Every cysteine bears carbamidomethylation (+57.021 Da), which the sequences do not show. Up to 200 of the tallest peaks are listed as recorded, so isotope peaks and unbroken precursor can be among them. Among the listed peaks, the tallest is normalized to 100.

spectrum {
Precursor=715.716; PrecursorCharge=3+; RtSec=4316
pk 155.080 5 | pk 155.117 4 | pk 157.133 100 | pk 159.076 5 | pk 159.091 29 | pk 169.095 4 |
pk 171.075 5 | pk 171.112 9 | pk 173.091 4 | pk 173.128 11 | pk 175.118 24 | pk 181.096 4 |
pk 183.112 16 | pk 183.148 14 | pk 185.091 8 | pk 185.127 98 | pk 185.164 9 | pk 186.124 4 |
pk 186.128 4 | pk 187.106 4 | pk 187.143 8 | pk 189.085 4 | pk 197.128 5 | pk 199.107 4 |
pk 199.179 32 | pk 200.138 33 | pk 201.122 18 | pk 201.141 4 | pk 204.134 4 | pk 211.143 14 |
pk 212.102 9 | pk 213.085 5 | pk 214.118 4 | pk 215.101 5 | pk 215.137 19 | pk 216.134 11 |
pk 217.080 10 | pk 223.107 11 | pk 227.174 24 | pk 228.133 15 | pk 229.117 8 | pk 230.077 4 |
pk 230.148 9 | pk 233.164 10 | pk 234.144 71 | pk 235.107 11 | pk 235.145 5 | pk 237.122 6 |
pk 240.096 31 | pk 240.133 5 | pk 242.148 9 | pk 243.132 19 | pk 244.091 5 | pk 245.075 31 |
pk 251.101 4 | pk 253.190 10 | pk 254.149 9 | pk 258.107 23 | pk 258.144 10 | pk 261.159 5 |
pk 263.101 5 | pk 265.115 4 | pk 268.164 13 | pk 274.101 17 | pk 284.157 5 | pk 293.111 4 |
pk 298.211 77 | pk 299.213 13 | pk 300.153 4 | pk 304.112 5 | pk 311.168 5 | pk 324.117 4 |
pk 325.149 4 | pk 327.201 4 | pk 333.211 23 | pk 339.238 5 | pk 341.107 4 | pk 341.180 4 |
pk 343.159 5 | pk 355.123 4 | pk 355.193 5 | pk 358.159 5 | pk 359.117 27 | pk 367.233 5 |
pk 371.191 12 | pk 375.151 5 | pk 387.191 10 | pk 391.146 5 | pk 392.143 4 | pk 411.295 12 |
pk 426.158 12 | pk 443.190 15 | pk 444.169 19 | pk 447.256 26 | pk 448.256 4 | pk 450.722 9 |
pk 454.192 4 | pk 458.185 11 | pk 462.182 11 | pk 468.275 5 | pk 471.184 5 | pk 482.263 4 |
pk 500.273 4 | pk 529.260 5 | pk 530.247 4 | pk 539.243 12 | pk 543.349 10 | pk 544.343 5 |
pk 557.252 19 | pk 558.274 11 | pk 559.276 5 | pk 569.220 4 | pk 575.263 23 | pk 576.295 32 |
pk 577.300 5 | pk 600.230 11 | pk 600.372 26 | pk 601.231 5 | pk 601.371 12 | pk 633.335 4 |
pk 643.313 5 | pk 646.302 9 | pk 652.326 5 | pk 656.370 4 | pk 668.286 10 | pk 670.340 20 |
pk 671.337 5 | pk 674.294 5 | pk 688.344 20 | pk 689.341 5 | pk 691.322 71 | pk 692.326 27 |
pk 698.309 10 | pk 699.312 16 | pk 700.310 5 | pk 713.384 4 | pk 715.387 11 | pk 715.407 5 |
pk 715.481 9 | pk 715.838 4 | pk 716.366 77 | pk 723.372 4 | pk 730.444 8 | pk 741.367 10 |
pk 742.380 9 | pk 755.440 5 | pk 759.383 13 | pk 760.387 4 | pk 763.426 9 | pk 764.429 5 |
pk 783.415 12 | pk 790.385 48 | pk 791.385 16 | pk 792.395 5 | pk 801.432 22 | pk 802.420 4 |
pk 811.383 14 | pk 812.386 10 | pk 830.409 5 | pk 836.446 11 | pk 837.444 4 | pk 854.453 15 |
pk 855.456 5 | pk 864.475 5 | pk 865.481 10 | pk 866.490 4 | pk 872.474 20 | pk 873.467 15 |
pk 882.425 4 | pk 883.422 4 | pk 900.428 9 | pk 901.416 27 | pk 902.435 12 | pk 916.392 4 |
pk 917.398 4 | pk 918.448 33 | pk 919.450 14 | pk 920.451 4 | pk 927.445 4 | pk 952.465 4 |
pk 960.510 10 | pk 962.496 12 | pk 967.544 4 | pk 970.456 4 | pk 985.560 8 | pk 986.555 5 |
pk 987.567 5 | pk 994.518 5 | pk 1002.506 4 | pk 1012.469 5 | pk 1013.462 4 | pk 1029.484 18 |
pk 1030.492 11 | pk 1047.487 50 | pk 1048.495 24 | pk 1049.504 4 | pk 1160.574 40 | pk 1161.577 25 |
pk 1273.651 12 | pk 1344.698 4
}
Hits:
- AILLSTSDAIIEQVDENVSK [confident]
Modified residues: none
Molecular formula: C92H157N23O35
Theoretical neutral mass: 2144.1212 Da
Bonds covered: 14 of 19
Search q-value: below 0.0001
Species: Phaeodactylum tricornutum
Neutral mass: 2144.126 Da
Order not shown by the fragments: A1-I2, S5-D8, S19-K20
Fragment annotation: 234.144 = y2 | 333.211 = y3 | 447.256 = y4 | 576.295 = y5 | 691.322 = y6 | 790.385 = y7 | 918.448 = y8 | 1047.487 = y9 | 1160.574 = y10 | 1273.651 = y11 | 1344.698 = y12 | 185.127 = b2 | 298.211 = b3 | 411.295 = b4 | 801.432 = b8 | 872.474 = b9 | 985.560 = b10 | 216.134 = y2-H2O | 674.294 = y6-NH3 | 901.416 = y8-NH3 | 450.722 = y8-H2O++ | 1029.484 = y9-H2O | 783.415 = b8-H2O | 854.453 = b9-H2O | 967.544 = b10-H2O | 157.133 = a2 | 169.095 = int(VS-H2O) | 171.075 = int(ST-H2O) | 173.128 = int(LS-CO) | 183.112 = int(LS-H2O) | 186.124 = int(NV-CO) | 187.106 = int(VS) | 189.085 = int(ST) | 199.179 = int(IL-CO) | 200.138 = int(QV-CO) | 201.122 = int(LS) | 214.118 = int(NV) | 215.101 = int(VD) | 215.137 = int(IE-CO) | 217.080 = int(DE-CO) | 227.174 = int(IL) | 228.133 = int(QV) | 240.096 = int(EQ-H2O) | 243.132 = int(IE) | 244.091 = int(EN) | 245.075 = int(DE) | 258.107 = int(EQ) | 274.101 = int(SDA) | 300.153 = int(DAI) | 304.112 = int(TSD) | 341.107 = int(DEN-H2O) | 343.159 = int(QVD) | 359.117 = int(DEN) | 371.191 = int(IEQ) | 375.151 = int(TSDA) | 391.146 = int(STSD) | 458.185 = int(VDEN) | 186.128 = b2 M+1 | 201.141 = int(QV-CO) M+1 | 235.145 = y2 M+1 | 299.213 = b3 M+1 | 448.256 = y4 M+1 | 577.300 = y5 M+1 | 692.326 = y6 M+1 | 791.385 = y7 M+1 | 792.395 = y7 M+2 | 855.456 = b9-H2O M+1 | 919.450 = y8 M+1 | 920.451 = y8 M+2 | 986.555 = b10 M+1 | 987.567 = b10 M+2 | 1030.492 = y9-H2O M+1 | 1048.495 = y9 M+1 | 1049.504 = y9 M+2 | 1161.577 = y10 M+1
Likely co-fragmented peptide: QPDFEVLASYETYGPLVSK/3 at m/z 715.03, with 543.349 = y5 | 600.372 = y6 | 763.426 = y7 | 864.475 = y8

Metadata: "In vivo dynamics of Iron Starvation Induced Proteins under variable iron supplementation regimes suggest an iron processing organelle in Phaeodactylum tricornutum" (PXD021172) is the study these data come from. Derived from Phaeodactylum tricornutum. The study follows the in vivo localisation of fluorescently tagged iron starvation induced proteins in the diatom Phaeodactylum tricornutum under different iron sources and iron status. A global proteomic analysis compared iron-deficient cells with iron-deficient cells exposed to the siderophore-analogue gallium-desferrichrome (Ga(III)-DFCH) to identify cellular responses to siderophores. Conditions of this sample: material: cells. Digestion enzyme: trypsin. Mass spectrometer: Q Exactive Plus.